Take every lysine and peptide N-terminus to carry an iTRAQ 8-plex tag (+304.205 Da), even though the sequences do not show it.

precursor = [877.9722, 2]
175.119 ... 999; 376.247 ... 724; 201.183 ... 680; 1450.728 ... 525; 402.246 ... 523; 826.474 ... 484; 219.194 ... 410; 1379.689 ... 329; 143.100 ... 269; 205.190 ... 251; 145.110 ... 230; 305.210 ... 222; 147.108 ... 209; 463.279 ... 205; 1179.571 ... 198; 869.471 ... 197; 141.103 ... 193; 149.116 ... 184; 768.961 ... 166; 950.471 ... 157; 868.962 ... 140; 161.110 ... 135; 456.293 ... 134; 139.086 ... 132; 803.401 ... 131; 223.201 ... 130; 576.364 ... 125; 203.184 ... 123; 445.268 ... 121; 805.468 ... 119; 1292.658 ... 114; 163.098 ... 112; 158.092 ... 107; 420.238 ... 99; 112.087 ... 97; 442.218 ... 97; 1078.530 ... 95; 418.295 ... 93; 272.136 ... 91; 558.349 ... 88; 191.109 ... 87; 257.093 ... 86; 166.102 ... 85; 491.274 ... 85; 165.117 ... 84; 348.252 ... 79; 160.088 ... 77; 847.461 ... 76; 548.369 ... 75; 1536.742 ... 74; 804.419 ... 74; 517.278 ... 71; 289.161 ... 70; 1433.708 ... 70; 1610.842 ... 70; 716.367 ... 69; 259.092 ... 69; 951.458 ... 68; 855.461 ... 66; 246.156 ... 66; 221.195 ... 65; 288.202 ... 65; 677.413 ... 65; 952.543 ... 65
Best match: ASLTQFSAQDINR 0.99
Calculated monoisotopic mass: 1753.9266 Da; Error: +1.9 ppm; Intensity explained: 47%; Backbone bonds with an ion: 11 of 12; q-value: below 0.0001; Measured neutral mass: 1753.930 Da; Stretches of unproven order: A8-Q9
Identified fragments: 112.087 = Imm-R-NH3, 158.092 = y1-NH3, 175.119 = y1, 272.136 = y2-NH3, 289.161 = y2, 305.210 = whole tag, 348.252 = a1, 376.247 = b1, 402.246 = y3, 445.268 = b2-H2O, 463.279 = b2, 517.278 = y4, 548.369 = a3, 558.349 = b3-H2O, 576.364 = b3, 677.413 = b4, 716.367 = y6, 803.401 = y7, 805.468 = b5, 868.962 = prec-H2O 2+, 869.471 = prec-H2O 2+ 13C, 950.471 = y8, 952.543 = b6, 1078.530 = y9, 1179.571 = y10, 1292.658 = y11, 1379.689 = y12

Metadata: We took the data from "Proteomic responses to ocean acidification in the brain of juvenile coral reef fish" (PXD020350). The sample was prepared from Acanthochromis polyacanthus. Sample conditions: material: whole brain; time: juvenile, 5 weeks old; extract: protein, tryptic peptides, SCX fractionated; mixed channels: control and elevated CO2 (short-term, long-term, inter-generational) for sensitive and tolerant parental phenotypes. The sample was digested using trypsin. Measured on Q Exactive HF.